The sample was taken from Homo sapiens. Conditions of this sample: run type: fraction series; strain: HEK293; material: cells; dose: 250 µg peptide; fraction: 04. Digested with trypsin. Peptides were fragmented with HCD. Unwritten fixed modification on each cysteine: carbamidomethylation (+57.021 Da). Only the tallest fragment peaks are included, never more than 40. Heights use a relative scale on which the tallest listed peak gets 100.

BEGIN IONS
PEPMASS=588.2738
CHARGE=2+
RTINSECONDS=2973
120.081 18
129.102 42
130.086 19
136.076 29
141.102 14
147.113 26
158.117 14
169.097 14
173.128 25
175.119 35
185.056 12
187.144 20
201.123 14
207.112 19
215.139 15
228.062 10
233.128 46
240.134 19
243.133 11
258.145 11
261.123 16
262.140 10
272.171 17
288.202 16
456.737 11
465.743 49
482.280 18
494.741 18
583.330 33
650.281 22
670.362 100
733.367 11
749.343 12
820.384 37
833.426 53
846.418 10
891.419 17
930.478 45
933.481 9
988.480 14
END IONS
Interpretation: (+43.01)-SDPYSTGHLR
How sure: very high
PTMs: carbamylation on the N-terminus; Theoretical neutral mass: 1174.5367 Da; Precursor error: -3.1 ppm; Cleavages seen: 7 of 9; From protein: Bromodomain-containing protein 4 (BRD4, O60885); Residues: 1051-1060; Organism: Homo sapiens; Stretches of unproven order: S1-D2, G7-H8
Interpreted peaks:
ion	m/z
y1	175.119
y2	288.202
y4	482.280
y5	583.330
y6	670.362
y7	833.426
y8	930.478
y8^2	465.743
y8-H2O^2	456.737
b2-H2O	228.062
int(PY-CO)	233.128
int(PY)	261.123
immonium Y	136.076